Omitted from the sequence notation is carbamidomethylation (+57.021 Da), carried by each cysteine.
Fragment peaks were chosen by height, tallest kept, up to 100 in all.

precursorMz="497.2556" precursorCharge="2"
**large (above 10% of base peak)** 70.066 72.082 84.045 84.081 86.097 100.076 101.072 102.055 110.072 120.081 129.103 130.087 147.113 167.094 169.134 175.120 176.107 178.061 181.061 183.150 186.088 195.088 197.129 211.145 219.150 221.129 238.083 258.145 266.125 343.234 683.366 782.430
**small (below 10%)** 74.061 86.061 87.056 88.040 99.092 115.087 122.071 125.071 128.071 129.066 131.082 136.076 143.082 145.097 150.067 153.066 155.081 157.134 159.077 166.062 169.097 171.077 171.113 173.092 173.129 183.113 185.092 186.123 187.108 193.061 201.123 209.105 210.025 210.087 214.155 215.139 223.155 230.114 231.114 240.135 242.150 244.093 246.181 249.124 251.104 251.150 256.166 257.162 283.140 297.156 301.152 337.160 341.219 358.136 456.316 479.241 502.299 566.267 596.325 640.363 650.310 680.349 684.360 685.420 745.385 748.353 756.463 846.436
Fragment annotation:
m/z 147.113: y1
m/z 502.299: y4
m/z 745.385: y6
m/z 846.436: y7
m/z 249.124: b2
m/z 129.103: y1-H2O
m/z 130.087: y1-NH3
m/z 257.162: y2-H2O
m/z 258.145: y2-NH3
m/z 231.114: b2-H2O
m/z 221.129: a2
m/z 358.136: int(DQN)
m/z 74.061: immonium T
m/z 84.045: immonium Q-NH3
m/z 84.081: immonium K-NH3
m/z 86.097: immonium L/I
m/z 87.056: immonium N
m/z 88.040: immonium D
m/z 101.072: immonium Q
m/z 120.081: immonium F
Candidates:
1) FTDQNLQK: 95%
Chemical formula: C43H68N12O15 | Monoisotopic mass: 992.4927 Da | Mass error: +4.0 ppm | Matched intensity: 33% | Residues the ladder does not order: D3-Q4, N5-Q7

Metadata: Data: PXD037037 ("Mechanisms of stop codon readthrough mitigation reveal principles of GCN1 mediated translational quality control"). Species in the dataset: Caenorhabditis elegans and Homo sapiens. Proteolysis: trypsin. For these measurements the instrument was Q Exactive HF and fragmentation was done by HCD.